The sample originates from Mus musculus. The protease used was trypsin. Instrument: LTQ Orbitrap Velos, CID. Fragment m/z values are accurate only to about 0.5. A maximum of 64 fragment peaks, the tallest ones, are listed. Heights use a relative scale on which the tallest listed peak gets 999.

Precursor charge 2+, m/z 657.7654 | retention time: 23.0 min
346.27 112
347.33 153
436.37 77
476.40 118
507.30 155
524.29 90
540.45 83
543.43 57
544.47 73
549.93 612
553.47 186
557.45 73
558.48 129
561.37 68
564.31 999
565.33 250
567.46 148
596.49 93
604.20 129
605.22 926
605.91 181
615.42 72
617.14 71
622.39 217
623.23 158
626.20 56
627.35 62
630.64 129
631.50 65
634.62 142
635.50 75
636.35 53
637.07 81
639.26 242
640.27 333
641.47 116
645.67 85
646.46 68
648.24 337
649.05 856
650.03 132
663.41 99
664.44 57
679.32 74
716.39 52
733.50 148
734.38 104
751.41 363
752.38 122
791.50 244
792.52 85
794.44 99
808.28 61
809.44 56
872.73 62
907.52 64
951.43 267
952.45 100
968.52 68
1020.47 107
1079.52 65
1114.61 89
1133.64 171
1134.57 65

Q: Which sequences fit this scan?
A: DTFC(+57.02)QVGC(+57.02)GDR
Conf.: 99%

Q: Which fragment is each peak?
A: y5 at 564.31; prec-H2O(2+) at 649.05; y9(2+) at 549.93; b6 at 751.41; y8 at 951.43; y5 M+1 at 565.33; y7 at 791.50; y4 at 507.30; y3 at 347.33; b6 M+1 at 752.38; y8(2+) at 476.40; b3-H2O at 346.27; y8 M+1 at 952.45; y6 at 663.41; b4 at 524.29; y7 M+1 at 792.52; b8 at 968.52; b7 at 808.28

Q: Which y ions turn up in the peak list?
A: y3, y4, y5, y6, y7, y8 and y9.